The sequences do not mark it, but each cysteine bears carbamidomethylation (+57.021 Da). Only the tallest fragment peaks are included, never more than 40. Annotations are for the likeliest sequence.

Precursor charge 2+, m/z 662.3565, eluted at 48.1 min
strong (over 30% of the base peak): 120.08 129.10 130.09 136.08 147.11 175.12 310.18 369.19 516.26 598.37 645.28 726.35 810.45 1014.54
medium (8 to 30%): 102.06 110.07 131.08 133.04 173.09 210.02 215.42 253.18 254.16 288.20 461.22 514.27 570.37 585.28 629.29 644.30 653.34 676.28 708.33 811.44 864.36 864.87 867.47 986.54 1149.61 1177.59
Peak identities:
y1+ 147.11
y2+ 310.18
y4+ 514.27
y5+ 629.29
y6+ 726.35
b5+ 598.37
b7+ 810.45
b8+ 867.47
b9+ 1014.54
b10+ 1177.59
y1-H2O+ 129.10
y1-NH3+ 130.09
a5+ 570.37
a9+ 986.54
a10+ 1149.61
precursor-H2O++ 653.34
Imm-F 120.08
Imm-Y 136.08
Peptide matches:
1. TRNILPN[Deamidated]GFYK - firm
Calculated monoisotopic mass: 1322.6983 Da
Mass error: +0.1 ppm
Bonds covered: 6 of 10
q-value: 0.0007
From protein: Ribosomal protein L32 (Esi_0082_0012, D8LTG6)
Position in protein: 67-77
Order not fixed by the main ion series: T1-L5

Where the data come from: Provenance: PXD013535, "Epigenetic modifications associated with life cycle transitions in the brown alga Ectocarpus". The sample analysed here came from Ectocarpus siliculosus. Digestion was done with trypsin. Fragmentation: HCD; instrument: Q Exactive HF-X.